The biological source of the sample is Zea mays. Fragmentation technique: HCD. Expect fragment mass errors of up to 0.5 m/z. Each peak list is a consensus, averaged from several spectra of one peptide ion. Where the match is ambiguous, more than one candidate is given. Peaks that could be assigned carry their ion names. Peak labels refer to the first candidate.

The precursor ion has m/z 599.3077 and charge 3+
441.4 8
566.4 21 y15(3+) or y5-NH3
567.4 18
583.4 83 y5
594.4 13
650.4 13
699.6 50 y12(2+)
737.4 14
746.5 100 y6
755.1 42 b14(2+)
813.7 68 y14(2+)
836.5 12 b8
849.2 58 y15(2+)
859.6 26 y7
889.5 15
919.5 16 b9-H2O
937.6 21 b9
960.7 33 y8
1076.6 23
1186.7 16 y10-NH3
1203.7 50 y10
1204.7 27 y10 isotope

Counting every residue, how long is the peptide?
It has 16 residues.

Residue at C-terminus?
Arginine (R)

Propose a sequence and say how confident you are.
1) VAVEGHQDTLYAHSLR (prob. 99%)

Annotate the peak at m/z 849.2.
The signal at m/z 849.2 is annotated y15(2+): the last 15 residues (AVEGHQDTLYAHSLR), charge 2+.

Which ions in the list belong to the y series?
y5, y6, y7, y8, y10, y12, y14 and y15.

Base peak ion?
m/z 746.5 is due to y6, that is, the last 6 residues (YAHSLR), charge 1+.